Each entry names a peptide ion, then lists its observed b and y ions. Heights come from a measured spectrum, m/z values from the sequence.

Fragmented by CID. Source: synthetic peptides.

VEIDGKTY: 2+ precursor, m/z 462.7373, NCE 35
[182.081, 19] = y1
[229.118, 63] = b2
[283.129, 4] = y2
[342.202, 8] = b3
[348.682, 7] = y6++
[372.200, 6] = b7++
[413.203, 1] = y7++
[468.245, 4] = y4
[583.272, 30] = y5
[642.346, 3] = b6
[696.356, 100] = y6
[743.393, 27] = b7
[825.399, 5] = y7

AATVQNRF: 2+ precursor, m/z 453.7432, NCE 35
[143.081, 4] = b2
[166.086, 13] = y1
[244.129, 16] = b3
[282.648, 2] = y4++
[322.187, 5] = y2
[332.182, 4] = y5++
[343.198, 20] = b4
[371.204, 27] = b7++
[382.706, 100] = y6++
[418.225, 8] = y7++
[436.230, 72] = y3
[471.256, 10] = b5
[564.289, 91] = y4
[585.299, 2] = b6
[663.357, 26] = y5
[741.400, 17] = b7
[764.405, 26] = y6

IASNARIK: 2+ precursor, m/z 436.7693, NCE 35
[147.113, 6] = y1
[185.128, 30] = b2
[260.197, 3] = y2
[272.160, 5] = b3
[301.193, 3] = y5++
[307.174, 2] = b6++
[344.709, 87] = y6++
[363.716, 5] = b7++
[380.227, 66] = y7++
[386.203, 3] = b4
[416.298, 32] = y3
[457.241, 2] = b5
[487.335, 16] = y4
[601.378, 20] = y5
[613.342, 8] = b6
[688.410, 100] = y6
[726.426, 14] = b7
[759.447, 25] = y7

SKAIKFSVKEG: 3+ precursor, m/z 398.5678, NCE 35
[200.631, 2] = b4++
[205.082, 1] = y2
[216.134, 13] = b2
[264.679, 2] = b5++
[287.171, 3] = b3
[333.177, 21] = y3
[338.213, 9] = b6++
[432.245, 10] = y4
[454.266, 9] = y8++
[489.785, 100] = y9++
[495.311, 5] = b9++
[519.277, 21] = y5
[528.350, 10] = b5
[553.832, 4] = y10++
[559.832, 2] = b10++
[666.346, 13] = y6
[794.441, 3] = y7

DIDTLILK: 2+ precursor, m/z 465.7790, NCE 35
[229.118, 24] = b2
[260.197, 3] = y2
[344.145, 3] = b3
[373.281, 2] = y3
[445.193, 1] = b4
[486.365, 2] = y4
[558.277, 1] = b5
[587.413, 7] = y5
[671.361, 3] = b6
[702.440, 100] = y6
[784.445, 3] = b7

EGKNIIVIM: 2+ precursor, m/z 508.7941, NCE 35
[150.058, 9] = y1
[215.108, 2] = b4++
[263.142, 57] = y2
[315.166, 3] = b3
[362.211, 16] = y3
[377.727, 18] = b7++
[415.762, 1] = y7++
[429.209, 3] = b4
[434.269, 100] = b8++
[444.273, 5] = y8++
[475.295, 7] = y4
[542.293, 6] = b5
[655.377, 17] = b6
[754.446, 65] = b7
[867.530, 31] = b8

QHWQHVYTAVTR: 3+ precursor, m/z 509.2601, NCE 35
[175.119, 4] = y1
[226.606, 6] = b3++
[266.125, 9] = b2
[274.164, 3] = y5++
[276.167, 6] = y2
[290.635, 3] = b4++
[355.695, 5] = y6++
[359.164, 43] = b5++
[375.235, 13] = y3
[405.229, 4] = y7++
[408.699, 100] = b6++
[446.272, 28] = y4
[452.204, 22] = b3
[473.759, 16] = y8++
[490.230, 63] = b7++
[537.788, 3] = y9++
[540.754, 8] = b8++
[547.320, 51] = y5
[576.273, 8] = b9++
[580.263, 5] = b4
[625.807, 19] = b10++
[630.828, 49] = y10++
[676.331, 6] = b11++
[699.357, 9] = y11++
[710.383, 91] = y6
[717.322, 24] = b5
[809.452, 14] = y7
[816.390, 9] = b6
[946.510, 3] = y8

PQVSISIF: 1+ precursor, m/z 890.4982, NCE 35
[325.187, 51] = b3
[412.219, 17] = b4
[479.286, 11] = y4
[525.303, 42] = b5
[566.318, 8] = y5
[612.335, 43] = b6
[665.387, 11] = y6
[725.419, 100] = b7
[793.445, 8] = y7

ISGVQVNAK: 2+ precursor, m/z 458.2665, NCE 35
[147.113, 1] = y1
[201.123, 27] = b2
[218.150, 2] = y2
[258.145, 4] = b3
[329.698, 23] = y6++
[332.193, 9] = y3
[357.213, 14] = b4
[358.208, 6] = y7++
[401.725, 12] = y8++
[431.261, 14] = y4
[485.272, 4] = b5
[559.320, 52] = y5
[584.340, 4] = b6
[658.388, 6] = y6
[698.383, 2] = b7
[715.410, 100] = y7
[769.420, 2] = b8
[802.442, 44] = y8

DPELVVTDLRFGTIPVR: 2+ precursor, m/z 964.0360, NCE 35
[529.827, 4] = y9++
[554.282, 1] = b5
[754.398, 1] = b7
[789.462, 1] = y7
[793.475, 4] = y14++
[906.523, 100] = y16++
[1058.647, 7] = y9

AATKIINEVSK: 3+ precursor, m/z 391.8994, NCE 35
[143.081, 8] = b2
[234.145, 4] = y2
[244.129, 1] = b3
[288.653, 5] = y5++
[299.700, 2] = b6++
[333.213, 12] = y3
[345.195, 2] = y6++
[356.721, 5] = b7++
[372.224, 8] = b4
[401.737, 1] = y7++
[421.243, 2] = b8++
[462.256, 12] = y4
[465.785, 4] = y8++
[470.777, 4] = b9++
[485.308, 3] = b5
[516.308, 100] = y9++
[551.827, 22] = y10++
[576.299, 13] = y5
[598.392, 2] = b6
[802.467, 2] = y7

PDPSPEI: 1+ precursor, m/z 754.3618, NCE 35
[310.140, 2] = b3
[358.197, 67] = y3
[397.172, 19] = b4
[445.229, 5] = y4
[494.225, 4] = b5
[542.282, 100] = y5
[623.267, 16] = b6
[657.309, 9] = y6